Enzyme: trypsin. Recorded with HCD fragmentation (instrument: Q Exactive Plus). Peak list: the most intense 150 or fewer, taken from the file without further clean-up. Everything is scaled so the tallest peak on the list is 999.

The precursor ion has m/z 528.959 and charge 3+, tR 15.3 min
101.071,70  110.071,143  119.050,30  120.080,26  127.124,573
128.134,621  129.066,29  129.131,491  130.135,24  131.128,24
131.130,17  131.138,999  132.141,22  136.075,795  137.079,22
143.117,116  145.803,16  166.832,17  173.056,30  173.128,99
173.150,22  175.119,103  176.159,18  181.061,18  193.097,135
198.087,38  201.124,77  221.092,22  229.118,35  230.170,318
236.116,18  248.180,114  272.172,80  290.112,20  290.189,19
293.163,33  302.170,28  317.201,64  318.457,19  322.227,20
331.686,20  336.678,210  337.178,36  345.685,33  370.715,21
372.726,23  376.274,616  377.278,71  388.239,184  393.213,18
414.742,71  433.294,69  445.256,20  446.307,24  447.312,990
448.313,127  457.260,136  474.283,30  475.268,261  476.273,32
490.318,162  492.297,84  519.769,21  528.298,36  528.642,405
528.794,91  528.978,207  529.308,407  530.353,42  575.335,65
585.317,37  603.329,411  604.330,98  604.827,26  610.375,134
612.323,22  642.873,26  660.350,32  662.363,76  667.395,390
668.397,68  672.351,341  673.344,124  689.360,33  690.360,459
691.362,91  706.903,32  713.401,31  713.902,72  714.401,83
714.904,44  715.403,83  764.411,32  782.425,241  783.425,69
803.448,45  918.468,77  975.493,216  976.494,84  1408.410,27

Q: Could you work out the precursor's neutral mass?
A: The calculation (m/z − 1.00728) × 3 returns 1583.855 Da.

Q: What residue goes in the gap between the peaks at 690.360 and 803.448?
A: Delta = 113.088; match: leucine or isoleucine (L/I) (residue mass 113.084).

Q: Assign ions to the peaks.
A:
376.274	y1
447.312	y2
610.375	y3
667.395	y4
782.425	y5
317.201	b1
388.239	b2
475.268	b3
603.329	b4
690.360	b5
803.448	b6
918.468	b7
975.493	b8
764.411	y5-18
457.260	b3-18
585.317	b4-18
672.351	b5-18
575.335	a4
662.363	a5
173.056	int DG
173.128	int SL-28
193.097	int GY-28
201.124	int SL
221.092	int GY
229.118	int LD
101.071	Imm-Q
136.075	Imm-Y
230.170	intact tag
127.124	reporter ion
128.134	reporter ion
129.131	reporter ion
130.135	reporter ion
131.138	reporter ion
132.141	reporter ion M+1
137.079	Imm-Y M+1
377.278	y1 M+1
448.313	y2 M+1
476.273	b3 M+1
604.330	b4 M+1
668.397	y4 M+1
691.362	b5 M+1
783.425	y5 M+1
976.494	b8 M+1

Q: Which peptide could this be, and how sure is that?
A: (+229.16)-SASQSLDGYAK(+229.16) - high

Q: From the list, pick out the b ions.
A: b1, b2, b3, b4, b5, b6, b7 and b8.

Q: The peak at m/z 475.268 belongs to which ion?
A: m/z 475.268 is b3: the first 3 residues (SAS), charge 1+.

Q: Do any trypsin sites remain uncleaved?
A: No site was missed.